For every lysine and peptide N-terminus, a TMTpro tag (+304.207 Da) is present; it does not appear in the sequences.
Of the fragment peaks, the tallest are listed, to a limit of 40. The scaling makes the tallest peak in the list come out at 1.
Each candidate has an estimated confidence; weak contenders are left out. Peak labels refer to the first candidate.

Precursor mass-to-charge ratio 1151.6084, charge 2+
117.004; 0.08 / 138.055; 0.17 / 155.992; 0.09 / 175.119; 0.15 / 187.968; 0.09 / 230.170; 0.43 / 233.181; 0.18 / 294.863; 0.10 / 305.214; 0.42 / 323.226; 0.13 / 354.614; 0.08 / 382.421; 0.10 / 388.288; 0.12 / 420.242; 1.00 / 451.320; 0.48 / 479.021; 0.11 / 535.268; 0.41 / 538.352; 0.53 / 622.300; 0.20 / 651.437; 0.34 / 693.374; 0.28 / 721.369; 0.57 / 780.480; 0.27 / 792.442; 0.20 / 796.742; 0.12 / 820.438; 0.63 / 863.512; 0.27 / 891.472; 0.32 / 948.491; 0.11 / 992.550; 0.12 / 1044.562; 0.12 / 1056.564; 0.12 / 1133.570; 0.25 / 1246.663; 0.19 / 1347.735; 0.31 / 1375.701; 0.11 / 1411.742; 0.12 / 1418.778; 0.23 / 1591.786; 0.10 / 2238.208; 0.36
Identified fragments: {"451.32": "y(1)", "538.35": "y(2)", "651.44": "y(3)", "780.48": "y(4)", "1056.56": "y(6)", "1411.74": "y(11)", "420.24": "b(1)", "535.27": "b(2)", "622.30": "b(3)", "721.37": "b(4)", "820.44": "b(5)", "891.47": "b(6)", "948.49": "b(7)", "1133.57": "b(10)", "1246.66": "b(11)", "1375.70": "b(12)", "863.51": "y(5)-CH4SO", "1347.74": "y(11)-CH4SO", "1418.78": "y(12)-CH4SO", "693.37": "a(4)", "792.44": "a(5)", "305.21": "cleaved tag"}
Candidates, best first:
  N[Deamidated]DSVVAGGGAIEM[Oxidation]ELSK | 99%
Modified residues: deamidation on N1 and oxidation on M13; Formula: C85[13C]14H166N20[15N]4O35S; Precursor mass error: +0.1 ppm; Cleavages seen: 14 of 16; Species: Mus musculus; Observed mass: 2301.202 Da

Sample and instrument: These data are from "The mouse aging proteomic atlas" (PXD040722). The biological material was derived from Mus musculus. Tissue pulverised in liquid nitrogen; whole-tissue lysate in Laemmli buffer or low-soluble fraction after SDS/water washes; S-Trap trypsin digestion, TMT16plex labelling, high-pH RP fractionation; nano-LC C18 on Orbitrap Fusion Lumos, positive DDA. Sample conditions: strain: C57BL/6J; genotype: wild type; mixed in run: ages 6, 15, 24 and 30 months. Proteins were subjected to digestion with trypsin. Spectrometer: Orbitrap Fusion Lumos.